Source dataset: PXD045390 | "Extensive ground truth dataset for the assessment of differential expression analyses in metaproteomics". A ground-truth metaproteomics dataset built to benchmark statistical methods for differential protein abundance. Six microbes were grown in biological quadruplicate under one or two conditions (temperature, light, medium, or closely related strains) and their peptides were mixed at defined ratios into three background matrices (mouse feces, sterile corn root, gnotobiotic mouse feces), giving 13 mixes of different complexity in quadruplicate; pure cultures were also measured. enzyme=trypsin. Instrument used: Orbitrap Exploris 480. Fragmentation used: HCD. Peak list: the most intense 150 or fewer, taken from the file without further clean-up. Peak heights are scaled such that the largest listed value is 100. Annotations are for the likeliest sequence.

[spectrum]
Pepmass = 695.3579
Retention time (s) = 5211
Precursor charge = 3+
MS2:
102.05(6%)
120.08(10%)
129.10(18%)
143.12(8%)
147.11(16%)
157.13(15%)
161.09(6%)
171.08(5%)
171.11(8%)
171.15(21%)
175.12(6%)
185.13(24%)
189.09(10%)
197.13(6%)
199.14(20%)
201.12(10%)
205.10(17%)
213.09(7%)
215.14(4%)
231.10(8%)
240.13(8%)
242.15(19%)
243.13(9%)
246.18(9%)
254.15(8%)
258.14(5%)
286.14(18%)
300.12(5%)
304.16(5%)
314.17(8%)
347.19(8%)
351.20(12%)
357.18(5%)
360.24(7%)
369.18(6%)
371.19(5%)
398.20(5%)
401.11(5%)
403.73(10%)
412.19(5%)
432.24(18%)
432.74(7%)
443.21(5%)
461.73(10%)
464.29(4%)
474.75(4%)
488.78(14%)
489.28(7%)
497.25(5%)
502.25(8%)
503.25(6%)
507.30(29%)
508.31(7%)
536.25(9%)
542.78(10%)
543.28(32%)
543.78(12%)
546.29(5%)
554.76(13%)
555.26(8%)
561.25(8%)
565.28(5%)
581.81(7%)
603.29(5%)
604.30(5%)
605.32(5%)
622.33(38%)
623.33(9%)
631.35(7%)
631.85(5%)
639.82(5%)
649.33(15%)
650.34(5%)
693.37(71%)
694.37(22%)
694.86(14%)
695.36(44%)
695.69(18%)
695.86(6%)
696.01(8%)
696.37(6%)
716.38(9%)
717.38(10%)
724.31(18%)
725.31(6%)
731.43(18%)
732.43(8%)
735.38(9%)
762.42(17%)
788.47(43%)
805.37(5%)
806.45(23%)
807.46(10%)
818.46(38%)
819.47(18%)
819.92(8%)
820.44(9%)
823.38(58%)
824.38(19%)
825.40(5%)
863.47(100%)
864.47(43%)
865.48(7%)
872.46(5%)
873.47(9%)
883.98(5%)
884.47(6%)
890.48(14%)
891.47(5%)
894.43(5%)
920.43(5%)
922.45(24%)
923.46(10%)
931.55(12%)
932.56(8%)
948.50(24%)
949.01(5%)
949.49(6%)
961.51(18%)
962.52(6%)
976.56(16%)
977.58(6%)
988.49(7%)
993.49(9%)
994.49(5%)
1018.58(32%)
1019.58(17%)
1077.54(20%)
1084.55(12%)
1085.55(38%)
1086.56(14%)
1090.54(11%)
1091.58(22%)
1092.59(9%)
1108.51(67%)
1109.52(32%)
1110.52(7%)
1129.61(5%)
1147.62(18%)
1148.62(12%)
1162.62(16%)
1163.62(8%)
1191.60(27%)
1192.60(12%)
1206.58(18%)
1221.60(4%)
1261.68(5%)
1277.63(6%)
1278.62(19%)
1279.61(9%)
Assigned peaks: 147.11 y1+ | 360.24 y3+ | 507.30 y4+ | 254.15 y4++ | 622.33 y5+ | 693.37 y6+ | 347.19 y6++ | 806.45 y7+ | 403.73 y7++ | 863.47 y8+ | 432.24 y8++ | 976.56 y9+ | 488.78 y9++ | 1091.58 y10+ | 546.29 y10++ | 1162.62 y11+ | 581.81 y11++ | 1261.68 y12+ | 631.35 y12++ | 762.42 y14++ | 819.92 y15++ | 883.98 y16++ | 948.50 y17++ | 189.09 b2+ | 561.25 b5+ | 724.31 b6+ | 823.38 b7+ | 412.19 b7++ | 922.45 b8+ | 461.73 b8++ | 993.49 b9+ | 497.25 b9++ | 1108.51 b10+ | 554.76 b10++ | 1221.60 b11+ | 1278.62 b12+ | 639.82 b12++ | 129.10 y1-H2O+ | 171.08 b2-H2O+ | 300.12 b3-H2O+ | 805.37 b7-H2O+ | 161.09 a2+ | 695.36 prec+++ | 143.12 int VA-CO | 171.11 int VA | 171.15 int VV-CO | 199.14 int VV | 205.10 int FG | 213.09 int TE-H2O | 231.10 int TE | 240.13 int EK-H2O | 242.15 int GLA | 258.14 int EK | 286.14 int VAD | 357.18 int ADIG | 102.05 imm. E | 120.08 imm. F | 432.74 y8++ isotope | 489.28 y9++ isotope | 508.31 y4+ isotope | 555.26 b10++ isotope | 623.33 y5+ isotope | 694.37 y6+ isotope | 695.69 prec+++ isotope | 725.31 b6+ isotope | 807.46 y7+ isotope | 824.38 b7+ isotope | 864.47 y8+ isotope | 865.48 y8+ 2nd isotope | 994.49 b9+ isotope | 1092.59 y10+ isotope | 1109.52 b10+ isotope | 1110.52 b10+ 2nd isotope | 1163.62 y11+ isotope
Assignment: STEKDYVVADIGLADFGRK
Conf.: almost certain, 99%
Other contenders: nothing close
Mods: none
Formula: C92H146N24O31
Monoisotopic mass: 2083.0586 Da
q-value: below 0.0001
Observed mass: 2083.052 Da
Order not shown by the fragments: S1-T2, G17-R18
Likely co-fragmented peptide: LAEEC[Carbamidomethyl]PNLIGFK (2+), giving 185.13 b2+ | 314.17 b3+ | 351.20 y3+ | 443.21 b4+ | 464.29 y4+ | 788.47 y7+ | 1077.54 y9+ | 1206.58 y10+ | 1277.63 y11+